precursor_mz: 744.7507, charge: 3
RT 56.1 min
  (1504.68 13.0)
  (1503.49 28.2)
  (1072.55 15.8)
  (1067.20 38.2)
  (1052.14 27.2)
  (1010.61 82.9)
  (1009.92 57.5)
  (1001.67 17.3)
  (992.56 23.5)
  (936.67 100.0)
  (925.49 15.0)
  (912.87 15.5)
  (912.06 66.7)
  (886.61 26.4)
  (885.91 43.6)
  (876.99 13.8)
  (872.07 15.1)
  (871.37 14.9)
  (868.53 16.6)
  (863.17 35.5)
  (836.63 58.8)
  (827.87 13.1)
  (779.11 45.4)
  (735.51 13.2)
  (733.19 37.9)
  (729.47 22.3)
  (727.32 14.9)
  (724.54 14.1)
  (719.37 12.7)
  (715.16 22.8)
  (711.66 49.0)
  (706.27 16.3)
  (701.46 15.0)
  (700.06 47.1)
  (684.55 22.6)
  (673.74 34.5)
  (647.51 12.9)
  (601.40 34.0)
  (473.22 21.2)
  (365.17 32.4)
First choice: VNFTVDQIRAIMDKKANIR 0.99
Mass error: +4.2 ppm | Intensity explained: 52% | Cleavages seen: 10 of 18 | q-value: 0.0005 | Species: Homo sapiens
What each peak is: {"y16 2+": 936.67, "y14 2+": 836.63, "y17 2+": 1009.92, "y18 3+ or y6-H2O": 711.66, "y13 2+": 779.11, "y15 2+": 885.91, "y18 2+": 1067.20, "y17 3+": 673.74, "y5": 601.40, "y6 2+": 365.17, "b13": 1503.49, "y12 2+": 715.16, "y6": 729.47, "y4": 473.22, "b15-H2O 2+": 871.37, "y15-H2O 2+": 876.99, "b13 isotope": 1504.68}

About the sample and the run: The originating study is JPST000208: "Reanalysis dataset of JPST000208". The sample was sourced from Homo sapiens. Conditions of this sample: material: cultured cells; health: colorectal cancer; mixed cell lines: SW480 (non-metastatic) and SW620 (metastatic). The sample was digested using trypsin. Source instrument: LTQ Orbitrap Velos. MS2 resolution: low (0.5 m/z tolerance).